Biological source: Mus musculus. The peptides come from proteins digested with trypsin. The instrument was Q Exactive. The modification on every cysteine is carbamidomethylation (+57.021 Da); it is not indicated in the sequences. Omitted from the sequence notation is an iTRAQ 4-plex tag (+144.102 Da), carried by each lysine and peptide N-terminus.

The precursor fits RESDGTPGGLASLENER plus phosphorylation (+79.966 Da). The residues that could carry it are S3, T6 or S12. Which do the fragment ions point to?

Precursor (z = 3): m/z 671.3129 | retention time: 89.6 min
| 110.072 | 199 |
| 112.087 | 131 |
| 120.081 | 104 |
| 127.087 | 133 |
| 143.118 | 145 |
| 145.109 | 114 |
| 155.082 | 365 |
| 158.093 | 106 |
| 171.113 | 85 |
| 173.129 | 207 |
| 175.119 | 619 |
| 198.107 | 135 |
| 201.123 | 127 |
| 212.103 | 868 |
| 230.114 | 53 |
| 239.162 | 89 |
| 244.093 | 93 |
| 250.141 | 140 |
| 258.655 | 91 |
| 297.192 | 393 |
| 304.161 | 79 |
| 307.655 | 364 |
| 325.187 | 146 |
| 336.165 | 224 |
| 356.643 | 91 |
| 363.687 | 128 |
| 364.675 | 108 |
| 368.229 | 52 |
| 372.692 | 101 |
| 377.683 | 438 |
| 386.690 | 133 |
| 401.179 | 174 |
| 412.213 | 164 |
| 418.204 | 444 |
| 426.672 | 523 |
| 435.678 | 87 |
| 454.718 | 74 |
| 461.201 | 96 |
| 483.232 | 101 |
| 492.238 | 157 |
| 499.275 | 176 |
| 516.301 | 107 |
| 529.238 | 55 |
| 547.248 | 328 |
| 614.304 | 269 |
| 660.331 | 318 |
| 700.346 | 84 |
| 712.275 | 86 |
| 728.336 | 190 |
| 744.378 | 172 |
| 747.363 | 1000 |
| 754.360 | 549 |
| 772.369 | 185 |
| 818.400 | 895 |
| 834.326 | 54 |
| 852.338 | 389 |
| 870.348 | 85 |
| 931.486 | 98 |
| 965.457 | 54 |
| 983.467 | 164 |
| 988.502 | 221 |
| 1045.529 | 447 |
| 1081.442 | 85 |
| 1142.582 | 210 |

Site = S3; peptide = RES[Phospho]DGTPGGLASLENER. On the basis of b4^2+ at 356.643 and b4 at 712.275, the site that fits is S3, not T6. Judged by y6 at 747.363, y7 at 818.400 and y10 at 1045.529, the fit is to S3 and not to S12.

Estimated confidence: 99%
What each peak is: immonium R-NH3 at 112.087; int. PG-CO at 127.087; int. GL-CO at 143.118; whole tag at 145.109; int. PG at 155.082; y1-NH3 at 158.093; int. GL at 171.113; int. SL-CO at 173.129; y1 at 175.119; int. SL at 201.123; int. PGG at 212.103; int. EN at 244.093; b3-H3PO4^2+ at 250.141; y2 at 304.161; b4-H3PO4^2+ at 307.655; int. PGGL at 325.187; b5-H3PO4^2+ at 336.165; b4^2+ at 356.643; b6-H3PO4^2+ at 386.690; y3-NH3 at 401.179; y3 at 418.204; b6-H2O^2+ at 426.672; b6^2+ at 435.678; b9-H3PO4^2+ at 492.238; b3-H3PO4 at 499.275; y4-H2O at 529.238; y4 at 547.248; b4-H3PO4 at 614.304; y5 at 660.331; b4 at 712.275; y6 at 747.363; b6-H3PO4 at 772.369; y7 at 818.400; b6-H2O at 852.338; b6 at 870.348; y8 at 931.486; b9-H3PO4 at 983.467; y9 at 988.502; y10 at 1045.529; b9 at 1081.442; y11 at 1142.582